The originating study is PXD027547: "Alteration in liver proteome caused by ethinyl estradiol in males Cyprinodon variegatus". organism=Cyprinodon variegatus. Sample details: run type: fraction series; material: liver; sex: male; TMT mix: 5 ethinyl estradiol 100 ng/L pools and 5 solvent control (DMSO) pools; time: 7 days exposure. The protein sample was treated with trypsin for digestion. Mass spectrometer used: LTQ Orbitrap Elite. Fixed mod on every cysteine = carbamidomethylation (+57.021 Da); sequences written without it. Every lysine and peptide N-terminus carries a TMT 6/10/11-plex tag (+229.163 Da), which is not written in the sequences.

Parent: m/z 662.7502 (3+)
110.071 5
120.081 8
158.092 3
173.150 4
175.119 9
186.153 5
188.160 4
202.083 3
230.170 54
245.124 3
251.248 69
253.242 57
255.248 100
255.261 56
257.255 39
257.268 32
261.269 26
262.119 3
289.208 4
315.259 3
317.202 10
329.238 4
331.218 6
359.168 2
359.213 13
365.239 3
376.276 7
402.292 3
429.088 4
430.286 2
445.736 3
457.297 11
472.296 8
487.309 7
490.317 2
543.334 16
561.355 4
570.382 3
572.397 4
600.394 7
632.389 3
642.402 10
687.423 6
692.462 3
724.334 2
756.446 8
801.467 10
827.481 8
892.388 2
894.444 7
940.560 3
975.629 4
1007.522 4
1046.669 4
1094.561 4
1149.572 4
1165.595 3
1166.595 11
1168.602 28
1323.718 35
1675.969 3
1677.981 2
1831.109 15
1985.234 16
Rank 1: ELAVNALAQNKK
Conf.: 90%
Competing matches: none close
Mods: only the fixed ones
Chemical formula: C80[13C]12H159N20[15N]3O24
Calculated mass: 1985.2242 Da
Error: +2.3 ppm
Share of listed intensity explained: 17%
Bonds covered: 9 of 11
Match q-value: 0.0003
Protein match: Mitochondrial amidoxime-reducing component 1-like (A0A3Q2DTL8)
Position in protein: 5-16
Peak identities:
mz,ion
376.276,y1
975.629,y4
1046.669,y5
359.213,b1
472.296,b2
543.334,b3
642.402,b4
756.446,b5
827.481,b6
940.560,b7
331.218,a1
230.170,cleaved tag